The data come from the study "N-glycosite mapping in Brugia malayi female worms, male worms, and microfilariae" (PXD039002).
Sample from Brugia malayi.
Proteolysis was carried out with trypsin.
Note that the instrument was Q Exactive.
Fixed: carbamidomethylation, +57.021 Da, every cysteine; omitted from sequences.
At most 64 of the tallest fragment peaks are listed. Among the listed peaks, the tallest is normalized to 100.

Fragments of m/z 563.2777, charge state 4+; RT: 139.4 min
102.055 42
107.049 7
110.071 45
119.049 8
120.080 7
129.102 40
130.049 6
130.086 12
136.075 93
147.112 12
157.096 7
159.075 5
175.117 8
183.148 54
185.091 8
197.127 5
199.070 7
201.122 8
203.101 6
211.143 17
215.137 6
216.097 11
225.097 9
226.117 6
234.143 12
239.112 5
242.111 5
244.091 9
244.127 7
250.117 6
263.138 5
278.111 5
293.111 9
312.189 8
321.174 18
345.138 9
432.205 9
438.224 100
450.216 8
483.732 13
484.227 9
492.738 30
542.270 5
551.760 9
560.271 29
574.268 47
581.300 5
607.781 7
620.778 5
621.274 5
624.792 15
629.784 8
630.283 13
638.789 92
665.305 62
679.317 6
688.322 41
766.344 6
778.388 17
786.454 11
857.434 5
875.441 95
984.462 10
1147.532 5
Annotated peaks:
147.112: y1 +K
234.143: y2 +S
321.174: y3 +S
450.216: y4 +E
665.305: y6 +TN
778.388: y7 +I
875.441: y8 +P
438.224: y8 2+
244.127: b2 +KD
581.300: b5 +ISH
984.462: b9
492.738: b9 2+
1147.532: b10 +Y
574.268: b10 2+
638.789: b11 2+ +E
688.322: b12 2+ +V
129.102: y1-H2O
130.086: y1-NH3
432.205: y4-H2O
857.434: y8-H2O
226.117: b2-H2O
483.732: b9-H2O 2+
484.227: b9-NH3 2+
629.784: b11-H2O 2+
679.317: b12-H2O 2+
183.148: int PI-CO
185.091: int TT-H2O
197.127: int VP
201.122: int IS
203.101: int TT
211.143: int PI
215.137: int IT
216.097: int TN
225.097: int SH
239.112: int HT
244.091: int NE
250.117: int NY-CO
278.111: int NY
293.111: int YE
312.189: int PIT
345.138: int TNE
102.055: imm(E)
110.071: imm(H)
136.075: imm(Y)
Best candidate: KDISHTTSNYEVPITNESSK, probability 99%
Mods: none
Chemical formula: C95H152N26O37
Mass error: +0.2 ppm
Intensity explained: 86%
Bond coverage: 12 of 19
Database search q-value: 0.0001
Organism: Brugia malayi
Precursor neutral mass: 2249.082 Da
Order taken from the database: K1-D2, I3-H5, T6-N9, T15-N16